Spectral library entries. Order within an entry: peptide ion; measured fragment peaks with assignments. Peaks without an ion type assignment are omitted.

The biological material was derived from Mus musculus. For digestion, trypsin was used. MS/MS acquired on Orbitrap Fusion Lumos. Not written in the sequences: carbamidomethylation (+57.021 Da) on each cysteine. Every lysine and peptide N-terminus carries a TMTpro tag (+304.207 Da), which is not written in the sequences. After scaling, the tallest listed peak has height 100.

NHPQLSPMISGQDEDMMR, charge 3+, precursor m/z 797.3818
(110.072,29%) = imm H
(175.120,26%) = y1
(198.124,10%) = int PQ-CO
(226.120,44%) = int PQ
(229.101,8%) = int PM
(278.662,14%) = b2++
(305.215,9%) = tag ion
(327.190,7%) = b3++
(391.219,56%) = b4++
(419.260,41%) = b1
(437.201,24%) = y3
(447.761,10%) = b5++
(482.273,27%) = b6-H2O++
(491.281,12%) = b6++
(528.323,38%) = a2
(556.318,100%) = b2
(681.273,17%) = y5
(981.381,11%) = y8
(1068.416,40%) = y9
(1409.594,34%) = y12
(1496.624,13%) = y13
Confidence: 99%